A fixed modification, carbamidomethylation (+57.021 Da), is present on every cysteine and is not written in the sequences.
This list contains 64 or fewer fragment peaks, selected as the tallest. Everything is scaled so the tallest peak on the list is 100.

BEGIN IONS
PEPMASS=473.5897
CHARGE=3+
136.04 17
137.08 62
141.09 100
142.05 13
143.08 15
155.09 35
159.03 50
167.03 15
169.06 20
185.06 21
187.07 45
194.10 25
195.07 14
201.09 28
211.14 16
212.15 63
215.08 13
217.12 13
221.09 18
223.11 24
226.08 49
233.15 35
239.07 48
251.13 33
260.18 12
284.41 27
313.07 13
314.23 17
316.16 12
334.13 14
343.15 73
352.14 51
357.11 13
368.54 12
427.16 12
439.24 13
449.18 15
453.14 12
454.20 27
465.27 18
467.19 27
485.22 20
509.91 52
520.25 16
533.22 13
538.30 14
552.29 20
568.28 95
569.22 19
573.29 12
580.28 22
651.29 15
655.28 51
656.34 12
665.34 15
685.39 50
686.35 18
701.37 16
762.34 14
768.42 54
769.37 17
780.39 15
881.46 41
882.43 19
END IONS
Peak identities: 155.09 = y1 | 212.15 = y2 | 343.15 = y3 | 568.28 = y5 | 655.28 = y6 | 768.42 = y7 | 881.46 = y8 | 509.91 = y9++ | 187.07 = b2 | 538.30 = b5 | 651.29 = b6 | 137.08 = y1-H2O | 194.10 = y2-H2O | 454.20 = y4-NH3 | 169.06 = b2-H2O | 520.25 = b5-H2O | 159.03 = a2 | 569.22 = y5 isotope | 656.34 = y6 isotope | 769.37 = y7 isotope | 882.43 = y8 isotope
Match: ADLTHLLSPQMGK[Label:13C(6)15N(2)]
Reliability: 99%
Molecular formula: C55[13C]6H103N15[15N]2O19S; Monoisotopic mass: 1417.7479 Da; Intensity explained: 46%; Cleavages seen: 9 of 12; Order not fixed by the main ion series: A1-D2, L3-T4, P9-Q10

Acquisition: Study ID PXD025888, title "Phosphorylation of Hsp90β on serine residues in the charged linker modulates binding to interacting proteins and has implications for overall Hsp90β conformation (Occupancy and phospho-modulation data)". Taxonomy: Homo sapiens. Which instrument? Orbitrap Fusion. Fragment masses are of low resolution, good to about 0.5 m/z.